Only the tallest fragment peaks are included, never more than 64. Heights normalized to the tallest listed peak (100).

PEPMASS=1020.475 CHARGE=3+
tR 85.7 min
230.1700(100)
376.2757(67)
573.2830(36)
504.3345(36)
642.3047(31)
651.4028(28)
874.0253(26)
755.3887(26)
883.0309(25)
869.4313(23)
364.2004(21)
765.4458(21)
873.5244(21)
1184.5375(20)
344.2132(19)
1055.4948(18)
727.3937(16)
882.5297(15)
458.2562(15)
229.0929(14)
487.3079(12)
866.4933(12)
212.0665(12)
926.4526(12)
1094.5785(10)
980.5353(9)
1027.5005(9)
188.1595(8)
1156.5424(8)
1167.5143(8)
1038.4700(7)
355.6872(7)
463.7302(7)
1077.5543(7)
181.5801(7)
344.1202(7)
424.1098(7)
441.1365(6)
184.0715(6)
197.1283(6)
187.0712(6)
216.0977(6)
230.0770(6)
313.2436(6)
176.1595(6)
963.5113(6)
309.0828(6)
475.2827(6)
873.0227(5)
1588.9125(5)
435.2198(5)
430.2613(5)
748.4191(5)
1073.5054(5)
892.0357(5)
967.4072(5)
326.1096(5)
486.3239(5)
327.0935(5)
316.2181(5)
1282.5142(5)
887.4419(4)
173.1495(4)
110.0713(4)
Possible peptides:
1. (tmt)-NNDS(ph)LNGEEINNNDLNNTNFQK(tmt)	very high, 99%
PTMs: a TMT 6/10/11-plex tag on the N-terminus, phosphorylation on S4 and a TMT 6/10/11-plex tag on K22; Bonds covered: 12 of 21; Measured neutral mass: 3058.403 Da; Residues the ladder does not order: S4-N6, G7-E9, I10-L15
Assigned peaks: [(187.0712, "internal GE"), (216.0977, "internal NT"), (229.0929, "internal NN"), (230.0770, "internal ND"), (230.1700, "cleaved tag"), (316.2181, "a1"), (344.1202, "internal NND"), (344.2132, "b1"), (376.2757, "y1"), (430.2613, "a2"), (458.2562, "b2"), (486.3239, "y2-H2O"), (487.3079, "y2-NH3"), (504.3345, "y2"), (573.2830, "b3"), (642.3047, "b4-H3PO4"), (651.4028, "y3"), (748.4191, "y4-NH3"), (755.3887, "b5-H3PO4"), (765.4458, "y4"), (866.4933, "y5"), (869.4313, "b6-H3PO4"), (926.4526, "b7-H3PO4"), (963.5113, "y6-NH3"), (967.4072, "b6"), (980.5353, "y6"), (1055.4948, "b8-H3PO4"), (1077.5543, "y7-NH3"), (1094.5785, "y7"), (1184.5375, "b9-H3PO4"), (1282.5142, "b9")]

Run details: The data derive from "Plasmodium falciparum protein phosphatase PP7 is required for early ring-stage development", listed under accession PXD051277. The sample was taken from Plasmodium falciparum 3D7. Saponin-lysed schizont pellets, urea lysis, LysC/trypsin digestion, TMT10plex labelling and pooling, SMOAC (TiO2 then Fe-NTA) phosphopeptide enrichment, basic reversed-phase fractionation; Orbitrap Eclipse with HCD MS2 or SPS-MS3 acquisition. Recorded for this sample: strain: 3D7 DiCre PP7-HA:loxP; material: schizonts (saponin-lysed parasite pellet); medium: RPMI 1640 with Albumax II in human erythrocytes; extract: SMOAC phosphopeptide enrichment, basic reversed-phase fractionation; tmt channels: vehicle (DMSO) vs rapamycin-induced PP7 disruption, 5 each; fraction: fraction 4. Digest: trypsin. Instrument = Orbitrap Eclipse; fragmentation = HCD.